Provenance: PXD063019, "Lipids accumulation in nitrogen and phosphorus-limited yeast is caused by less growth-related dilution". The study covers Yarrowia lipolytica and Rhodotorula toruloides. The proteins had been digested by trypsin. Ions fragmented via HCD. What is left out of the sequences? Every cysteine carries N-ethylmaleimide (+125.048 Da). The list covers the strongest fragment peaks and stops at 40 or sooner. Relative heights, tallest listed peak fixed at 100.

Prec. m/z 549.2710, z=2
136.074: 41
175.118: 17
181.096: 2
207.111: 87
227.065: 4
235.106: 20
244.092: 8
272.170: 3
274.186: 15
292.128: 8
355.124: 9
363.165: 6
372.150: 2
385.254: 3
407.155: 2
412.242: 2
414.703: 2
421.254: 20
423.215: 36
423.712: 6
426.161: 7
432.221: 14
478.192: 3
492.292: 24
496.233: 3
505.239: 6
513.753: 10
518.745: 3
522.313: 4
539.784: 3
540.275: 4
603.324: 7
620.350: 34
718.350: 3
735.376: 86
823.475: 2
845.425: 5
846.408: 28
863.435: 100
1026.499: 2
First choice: AYQDQAFVR, 0.99
PTMs: none | Calculated monoisotopic mass: 1096.5302 Da | Error: -2.5 ppm | Explained intensity: 92% | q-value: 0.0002 | Protein match: C2H2 type zinc-finger (2 copies)-domain containing protein (FGENESH: predicted gene_7.423, A0A0K3CHR3) | Neutral mass: 1096.527 Da | Order not fixed by the main ion series: none
Ions assigned:
- 863.435: y_7
- 207.111: a_2
- 735.376: y_6
- 136.074: immonium Y
- 423.215: y_7-18^2+
- 620.350: y_5
- 846.408: y_7-17
- 492.292: y_4
- 421.254: y_3
- 235.106: b_2
- 175.118: y_1
- 274.186: y_2
- 432.221: y_7^2+
- 513.753: y_8^2+
- 244.092: internal QD
- 292.128: internal YQ
- 603.324: y_5-17
- 505.239: y_8-17^2+
- 423.712: y_7-17^2+
- 363.165: b_3
- 845.425: y_7-18
- 718.350: y_6-17
- 478.192: b_4
- 372.150: internal QDQ
- 1026.499: y_8
- 407.155: internal YQD